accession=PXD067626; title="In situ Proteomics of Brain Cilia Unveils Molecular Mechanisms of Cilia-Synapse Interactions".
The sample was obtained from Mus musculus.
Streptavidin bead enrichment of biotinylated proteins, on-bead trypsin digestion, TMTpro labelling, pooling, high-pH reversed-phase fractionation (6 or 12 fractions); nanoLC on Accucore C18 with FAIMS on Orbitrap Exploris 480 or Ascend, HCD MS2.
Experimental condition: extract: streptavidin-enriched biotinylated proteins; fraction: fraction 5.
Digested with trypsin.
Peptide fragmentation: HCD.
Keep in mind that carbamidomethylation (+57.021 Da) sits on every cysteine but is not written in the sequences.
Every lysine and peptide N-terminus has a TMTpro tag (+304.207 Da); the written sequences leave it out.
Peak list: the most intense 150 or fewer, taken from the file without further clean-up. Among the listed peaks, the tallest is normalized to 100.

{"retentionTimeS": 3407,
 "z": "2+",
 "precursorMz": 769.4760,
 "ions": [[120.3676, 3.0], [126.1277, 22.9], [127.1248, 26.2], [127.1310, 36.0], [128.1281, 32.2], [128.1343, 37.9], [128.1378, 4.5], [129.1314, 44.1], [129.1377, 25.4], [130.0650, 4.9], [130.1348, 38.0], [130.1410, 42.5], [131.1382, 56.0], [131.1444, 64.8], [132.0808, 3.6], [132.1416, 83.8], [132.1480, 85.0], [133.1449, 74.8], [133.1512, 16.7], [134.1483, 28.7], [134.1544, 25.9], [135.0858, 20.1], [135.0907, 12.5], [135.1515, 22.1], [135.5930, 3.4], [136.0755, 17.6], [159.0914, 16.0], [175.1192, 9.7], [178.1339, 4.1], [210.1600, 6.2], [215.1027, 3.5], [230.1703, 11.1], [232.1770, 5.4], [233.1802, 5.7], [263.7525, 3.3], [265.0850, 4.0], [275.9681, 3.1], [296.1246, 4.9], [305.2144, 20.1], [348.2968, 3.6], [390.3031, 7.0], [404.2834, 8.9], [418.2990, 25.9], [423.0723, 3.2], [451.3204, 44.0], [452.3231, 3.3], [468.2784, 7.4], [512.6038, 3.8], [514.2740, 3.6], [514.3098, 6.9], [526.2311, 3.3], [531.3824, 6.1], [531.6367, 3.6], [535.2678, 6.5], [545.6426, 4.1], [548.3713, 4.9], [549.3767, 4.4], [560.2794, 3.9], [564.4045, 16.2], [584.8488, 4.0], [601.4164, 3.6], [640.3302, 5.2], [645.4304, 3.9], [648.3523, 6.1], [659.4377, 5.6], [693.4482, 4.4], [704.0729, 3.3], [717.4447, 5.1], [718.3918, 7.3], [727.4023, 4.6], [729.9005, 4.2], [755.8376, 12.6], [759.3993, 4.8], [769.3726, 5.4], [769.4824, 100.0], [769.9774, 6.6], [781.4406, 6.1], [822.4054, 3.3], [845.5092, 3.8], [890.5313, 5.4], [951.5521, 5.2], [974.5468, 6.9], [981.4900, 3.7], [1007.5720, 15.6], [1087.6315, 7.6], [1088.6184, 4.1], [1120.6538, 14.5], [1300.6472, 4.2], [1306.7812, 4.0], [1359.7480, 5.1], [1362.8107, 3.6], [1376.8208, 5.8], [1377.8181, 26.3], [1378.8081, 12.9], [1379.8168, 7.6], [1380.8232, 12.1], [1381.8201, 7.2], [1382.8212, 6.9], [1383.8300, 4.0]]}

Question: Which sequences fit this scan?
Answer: IIGEQELK
Estimated confidence: 0.99

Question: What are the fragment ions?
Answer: 132.1480 -> tag reporter, 132.1416 -> tag reporter, 133.1449 -> tag reporter, 131.1444 -> tag reporter, 131.1382 -> tag reporter, 129.1314 -> tag reporter, 451.3204 -> y1, 130.1410 -> tag reporter, 130.1348 -> tag reporter, 128.1343 -> tag reporter, 127.1310 -> tag reporter, 128.1281 -> tag reporter, 134.1483 -> tag reporter, 127.1248 -> tag reporter, 418.2990 -> b1, 134.1544 -> tag reporter, 129.1377 -> tag reporter, 126.1277 -> tag reporter, 135.1515 -> tag reporter, 305.2144 -> tag ion, 133.1512 -> tag reporter, 564.4045 -> y2, 1007.5720 -> y6, 1120.6538 -> y7, 1087.6315 -> b7, 390.3031 -> a1, 974.5468 -> b6, 531.3824 -> b2, 717.4447 -> b4, 128.1378 -> tag reporter, 693.4482 -> y3, 845.5092 -> b5, 452.3231 -> y1 iso1

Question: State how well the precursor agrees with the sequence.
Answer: Theoretical m/z = 769.4759, thus error = +0.1 ppm.